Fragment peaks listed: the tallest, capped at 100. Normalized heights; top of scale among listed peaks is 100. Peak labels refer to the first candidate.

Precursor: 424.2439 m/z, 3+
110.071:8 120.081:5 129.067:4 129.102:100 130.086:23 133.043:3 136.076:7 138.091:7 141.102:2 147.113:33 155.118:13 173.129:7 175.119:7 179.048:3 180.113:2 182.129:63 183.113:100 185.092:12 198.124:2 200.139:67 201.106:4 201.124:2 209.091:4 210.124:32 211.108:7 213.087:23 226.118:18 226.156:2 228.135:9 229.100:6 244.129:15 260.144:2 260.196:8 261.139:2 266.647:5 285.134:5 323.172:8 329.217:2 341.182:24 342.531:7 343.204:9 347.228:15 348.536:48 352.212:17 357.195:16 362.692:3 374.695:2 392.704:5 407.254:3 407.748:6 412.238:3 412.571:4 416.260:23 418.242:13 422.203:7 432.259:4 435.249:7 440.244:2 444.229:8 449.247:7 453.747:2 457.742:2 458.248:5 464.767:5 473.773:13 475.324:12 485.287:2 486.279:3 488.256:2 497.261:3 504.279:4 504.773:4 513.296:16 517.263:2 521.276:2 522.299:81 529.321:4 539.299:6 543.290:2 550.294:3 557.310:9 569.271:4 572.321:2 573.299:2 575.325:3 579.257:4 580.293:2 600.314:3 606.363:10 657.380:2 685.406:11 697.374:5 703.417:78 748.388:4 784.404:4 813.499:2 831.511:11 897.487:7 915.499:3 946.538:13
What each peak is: 147.113 y1 +K; 260.196 y2 +I; 347.228 y3 +S; 475.324 y4 +K; 606.363 y5 +M; 703.417 y6 +P; 352.212 y6++; 831.511 y7 +K; 416.260 y7++; 946.538 y8 +D; 473.773 y8++; 522.299 y9++ +P; 348.536 y9+++; 228.135 b2 +QV; 129.102 y1-H2O; 130.086 y1-NH3; 329.217 y3-H2O; 685.406 y6-H2O; 343.204 y6-H2O++; 813.499 y7-H2O; 407.254 y7-H2O++; 407.748 y7-NH3++; 464.767 y8-H2O++; 513.296 y9-H2O++; 210.124 b2-H2O; 211.108 b2-NH3; 422.203 b4-H2O; 550.294 b5-H2O; 453.747 b8-H2O++; 497.261 b9-H2O++; 200.139 a2; 418.242 p-H2O+++; 173.129 SI-CO internal; 183.113 SI-H2O internal; 185.092 PD-CO internal; 201.106 PM-CO internal; 201.124 SI internal; 213.087 PD internal; 226.156 KP internal; 229.100 PM internal; 244.129 DK internal; 260.144 MK internal; 341.182 PDK internal; 357.195 KPM internal; 444.229 PMKS internal; 485.287 KPMK internal; 557.310 PMKSI internal; 569.271 PDKPM internal; 697.374 PDKPMK internal
Candidate: QVPDKPMKSIK (near certain, 99%)
Modifications: none
Precursor mass error: -1.3 ppm
Share of listed intensity explained: 76%
Cleavages seen: 9 of 10
Precursor neutral mass: 1269.710 Da
Stretches of unproven order: Q1-V2

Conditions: The spectra were recorded with HCD fragmentation. Material: synthetic peptides.